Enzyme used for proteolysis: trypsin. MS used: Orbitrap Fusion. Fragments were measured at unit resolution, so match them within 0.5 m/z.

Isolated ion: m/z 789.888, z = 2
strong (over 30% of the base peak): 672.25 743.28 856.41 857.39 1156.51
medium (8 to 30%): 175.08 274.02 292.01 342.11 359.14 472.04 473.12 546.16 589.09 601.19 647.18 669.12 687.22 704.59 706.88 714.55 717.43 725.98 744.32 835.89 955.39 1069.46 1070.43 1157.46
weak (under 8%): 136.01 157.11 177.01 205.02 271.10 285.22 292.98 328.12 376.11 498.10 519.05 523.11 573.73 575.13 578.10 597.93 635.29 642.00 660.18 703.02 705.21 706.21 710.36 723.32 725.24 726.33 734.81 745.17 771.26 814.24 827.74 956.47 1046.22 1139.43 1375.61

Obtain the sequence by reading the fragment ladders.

The uncharged mass of the precursor at m/z 789.888 (2+) is 1577.761 Da.

The y-ion series, read from the C-terminus, with a start of 19.018 (water plus a proton):
y1 175.08: +156.06 = R
y3 359.14: +184.06 = a gap (could be A + L/I, or P + S, in either order)
y4 473.12: +113.98 = N
y5 601.19: +128.07 = K/Q
y6 672.25: +71.06 = A
y7 743.28: +71.03 = A
y8 856.41: +113.13 = L/I
y9 955.39: +98.98 = V
y10 1069.46: +114.07 = N
y11 1156.51: +87.05 = S
Interval from the last y ion to the full peptide (MH+): 422.26 = a stretch of undetermined residues

b-ion series, N-terminus onward, starting at 1.007 (a proton):
b2 205.02: +204.01 = a gap (could be F + G, or G + M(+15.99), in either order)
b3 292.01: +86.99 = S
b 723.32: +431.31 = a stretch of undetermined residues

Between the cleavages of b 292.01 and y 1156.51, by the precursor mass: 131.26 = M

Partial sequence: [gap 204.01]SMSNVLAA(K/Q)N[gap 184.06]R. L stands for leucine or isoleucine, which have the same mass.

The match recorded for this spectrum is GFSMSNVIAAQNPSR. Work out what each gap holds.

GF weighs 204.090, for the gap of 204.01.
PS weighs 184.085, for the gap of 184.06.
The peptide's calculated mass is 1577.762 Da.

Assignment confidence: almost certain
Fragment ions: 157.11: y1-H2O, 175.08: y1, 177.01: a2, 205.02: b2, 274.02: b3-H2O, 292.01: b3, 342.11: y3-NH3, 359.14: y3, 473.12: y4, 601.19: y5, 635.29: y12-H2O++, 672.25: y6, 705.21: b7-H2O, 706.21: b7-NH3, 723.32: b7, 725.24: y7-H2O, 743.28: y7, 744.32: y7 iso1, 856.41: y8, 857.39: y8 iso1, 955.39: y9, 956.47: y9 iso1, 1069.46: y10, 1070.43: y10 iso1, 1139.43: y11-NH3, 1156.51: y11, 1157.46: y11 iso1